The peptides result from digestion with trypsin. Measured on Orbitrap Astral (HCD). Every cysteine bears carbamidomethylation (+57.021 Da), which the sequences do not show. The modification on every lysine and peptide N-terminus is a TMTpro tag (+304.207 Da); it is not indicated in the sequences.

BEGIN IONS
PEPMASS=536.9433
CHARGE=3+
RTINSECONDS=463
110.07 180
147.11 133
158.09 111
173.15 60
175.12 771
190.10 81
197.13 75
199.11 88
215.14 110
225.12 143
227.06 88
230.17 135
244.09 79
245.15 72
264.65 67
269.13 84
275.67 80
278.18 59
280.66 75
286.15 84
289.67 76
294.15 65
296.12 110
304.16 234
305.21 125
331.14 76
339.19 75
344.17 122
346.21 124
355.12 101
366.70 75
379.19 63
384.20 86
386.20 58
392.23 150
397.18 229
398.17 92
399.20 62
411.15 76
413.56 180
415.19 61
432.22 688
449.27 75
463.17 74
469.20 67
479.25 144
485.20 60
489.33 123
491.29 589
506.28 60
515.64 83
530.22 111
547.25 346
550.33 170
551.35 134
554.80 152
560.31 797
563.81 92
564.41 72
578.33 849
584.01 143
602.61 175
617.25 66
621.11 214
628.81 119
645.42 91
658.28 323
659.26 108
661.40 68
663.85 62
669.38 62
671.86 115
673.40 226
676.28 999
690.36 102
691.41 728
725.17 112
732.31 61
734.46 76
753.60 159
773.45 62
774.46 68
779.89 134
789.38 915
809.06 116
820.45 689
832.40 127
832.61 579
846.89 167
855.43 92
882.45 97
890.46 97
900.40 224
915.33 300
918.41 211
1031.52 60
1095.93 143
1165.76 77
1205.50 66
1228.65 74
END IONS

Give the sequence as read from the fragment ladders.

For precursor m/z 536.9433 and charge 3+: neutral mass 1607.808 Da.

With water plus a proton (19.018) as the starting point, the y ladder from the C-terminus reads:
y1 175.12: +156.10 = R
y2 304.16: +129.04 = E
y3 432.22: +128.06 = Q
y4 547.25: +115.03 = D
y5 676.28: +129.03 = E
y6 789.38: +113.10 = L/I
y7 918.41: +129.03 = E
Remainder from the last y ion to MH+: 690.41 = an unassigned stretch

b ladder from the N-terminus, baseline proton = 1.007:
b1 491.29: +490.28 = W with the terminal +304.21
b2 578.33: +87.04 = S
b3 691.41: +113.08 = L/I
b4 820.45: +129.04 = E

The peptide in the match is WSLELEDQER, at 1607.812 Da by calculation. Caveat: nothing in these steps tells L from I.

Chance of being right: 99%
Explained peaks:
- y1-17, 158.09
- y1, 175.12
- DQ internal, 244.09
- y2-18, 286.15
- y2, 304.16
- whole tag, 305.21
- y3-17, 415.19
- y3, 432.22
- b1, 491.29
- y4-17, 530.22
- y4, 547.25
- a2, 550.33
- b2-18, 560.31
- b2, 578.33
- y5-18, 658.28
- y5-17, 659.26
- b3-18, 673.40
- y5, 676.28
- b3, 691.41
- y6, 789.38
- b4, 820.45
- y7-18, 900.40
- y7, 918.41